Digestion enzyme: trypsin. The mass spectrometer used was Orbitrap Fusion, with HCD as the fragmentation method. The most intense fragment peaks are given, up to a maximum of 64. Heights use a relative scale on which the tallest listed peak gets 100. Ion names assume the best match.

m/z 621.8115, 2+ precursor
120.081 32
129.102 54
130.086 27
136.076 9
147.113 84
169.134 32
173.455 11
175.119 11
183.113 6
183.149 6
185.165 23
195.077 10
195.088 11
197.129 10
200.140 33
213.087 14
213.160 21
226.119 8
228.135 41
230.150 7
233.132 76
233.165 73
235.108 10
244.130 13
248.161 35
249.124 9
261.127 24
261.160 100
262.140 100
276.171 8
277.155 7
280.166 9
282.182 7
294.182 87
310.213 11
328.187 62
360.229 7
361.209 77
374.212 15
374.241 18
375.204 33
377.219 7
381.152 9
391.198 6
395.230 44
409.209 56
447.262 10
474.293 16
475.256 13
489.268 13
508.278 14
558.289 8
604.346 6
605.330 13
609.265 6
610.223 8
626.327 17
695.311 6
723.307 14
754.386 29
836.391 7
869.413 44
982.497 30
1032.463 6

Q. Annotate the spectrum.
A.
147.113	y1
233.132	a2
129.102	y1-H2O
869.413	y9
228.135	int(GGI)
982.497	y10
754.386	y8
130.086	y1-NH3
261.127	b2
374.241	y4
626.327	y6
374.212	b3
489.268	y5
310.213	b3-CH4SO
197.129	b2-CH4SO
381.152	int(DGAH)

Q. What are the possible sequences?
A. M[Oxidation]LIDGAHDGGIK (secure)

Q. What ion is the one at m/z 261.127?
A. Identity of m/z 261.127: b2 - the first 2 residues (ML), charge 1+.